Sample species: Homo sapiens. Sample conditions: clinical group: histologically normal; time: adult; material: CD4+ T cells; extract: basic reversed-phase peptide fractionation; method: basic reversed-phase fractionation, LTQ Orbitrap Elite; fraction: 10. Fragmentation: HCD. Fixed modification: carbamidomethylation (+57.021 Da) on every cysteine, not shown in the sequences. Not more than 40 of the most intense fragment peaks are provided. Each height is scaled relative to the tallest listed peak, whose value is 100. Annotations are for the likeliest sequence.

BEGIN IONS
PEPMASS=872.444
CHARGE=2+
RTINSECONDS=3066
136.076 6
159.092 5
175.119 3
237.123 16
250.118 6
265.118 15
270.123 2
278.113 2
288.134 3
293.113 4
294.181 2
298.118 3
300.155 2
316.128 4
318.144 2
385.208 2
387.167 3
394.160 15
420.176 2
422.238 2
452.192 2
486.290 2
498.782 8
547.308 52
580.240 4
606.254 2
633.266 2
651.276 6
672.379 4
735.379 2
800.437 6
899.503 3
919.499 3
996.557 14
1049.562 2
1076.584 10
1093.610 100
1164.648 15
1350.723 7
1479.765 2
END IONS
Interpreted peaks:
175.119 y1+
672.379 y6+
800.437 y7+
899.503 y8+
996.557 y9+
498.782 y9++
1093.610 y10+
547.308 y10++
1164.648 y11+
1350.723 y12+
1479.765 y13+
265.118 b2+
394.160 b3+
580.240 b4+
651.276 b5+
1076.584 y10-NH3+
633.266 b5-H2O+
237.123 a2+
288.134 internal EW-CO
293.113 internal YE
294.181 internal PPV
298.118 internal EW-H2O
316.128 internal EW
387.167 internal EWA
422.238 internal PPVQ
136.076 immonium Y
159.092 immonium W
Plausible peptides:
1. TYEWAPPVQNQALAR, 99%
Molecular formula: C79H118N22O23 | Calculated mass: 1742.8740 Da | Cleavages seen: 9 of 14 | Source protein: Testin (TES, Q9UGI8) | Location: 110-124 | Measured neutral mass: 1742.873 Da | Residues the ladder does not order: T1-Y2, N10-A14